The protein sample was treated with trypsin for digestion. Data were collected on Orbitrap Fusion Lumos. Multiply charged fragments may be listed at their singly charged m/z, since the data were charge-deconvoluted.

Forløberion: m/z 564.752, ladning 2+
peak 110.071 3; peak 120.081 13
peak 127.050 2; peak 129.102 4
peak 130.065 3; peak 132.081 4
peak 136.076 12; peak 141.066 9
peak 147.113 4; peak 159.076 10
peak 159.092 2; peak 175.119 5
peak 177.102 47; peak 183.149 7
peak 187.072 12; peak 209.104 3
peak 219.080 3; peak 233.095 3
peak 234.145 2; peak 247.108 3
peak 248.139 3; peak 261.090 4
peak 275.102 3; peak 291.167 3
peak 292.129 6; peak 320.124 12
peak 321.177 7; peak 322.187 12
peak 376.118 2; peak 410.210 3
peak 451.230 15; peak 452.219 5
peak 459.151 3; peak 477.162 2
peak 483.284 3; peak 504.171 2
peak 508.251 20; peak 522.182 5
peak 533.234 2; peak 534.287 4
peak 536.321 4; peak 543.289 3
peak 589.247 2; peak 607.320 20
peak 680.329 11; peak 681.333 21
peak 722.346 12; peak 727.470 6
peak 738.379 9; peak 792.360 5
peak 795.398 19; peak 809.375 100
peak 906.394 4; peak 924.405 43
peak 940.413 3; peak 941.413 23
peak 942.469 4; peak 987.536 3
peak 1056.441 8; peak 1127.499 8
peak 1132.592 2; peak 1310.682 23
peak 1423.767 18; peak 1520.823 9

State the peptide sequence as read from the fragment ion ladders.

The precursor ion (m/z 564.752, charge 2+) has a neutral mass of 1127.489 Da.

From the C-terminus, the y series, with water plus one proton (19.018) as its origin:
y1 175.119: +156.101 = R
y2 322.187: +147.068 = F
y3 451.230: +129.043 = E
y4 508.251: +57.021 = G
y5 607.320: +99.069 = V
y6 722.346: +115.026 = D
y7 809.375: +87.029 = S
y8 924.405: +115.030 = D
The last y ion falls 204.09 short of MH+, which corresponds to F with the terminal +57.02

b ions, from the N-terminus, starting at a proton (1.007):
b(n) 320.124: +319.117 = an unread stretch
b(n) 522.182: +202.058 = a gap that fits A + M, or D + S (order open)

The peptide that matches is (+57.02)-FDSDVGEFR, with a calculated mass of 1127.488 Da.

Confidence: fairly confident, 85%
Ions assigned: 809.375 -> y7, 177.102 -> a1, 924.405 -> y8, 508.251 -> y4, 607.320 -> y5, 451.230 -> y3, 120.081 -> F immonium, 722.346 -> y6, 320.124 -> b2, 187.072 -> int GE, 322.187 -> y2, 159.076 -> int GE-CO, 292.129 -> a2, 522.182 -> b4, 175.119 -> y1, 906.394 -> y8-H2O, 504.171 -> b4-H2O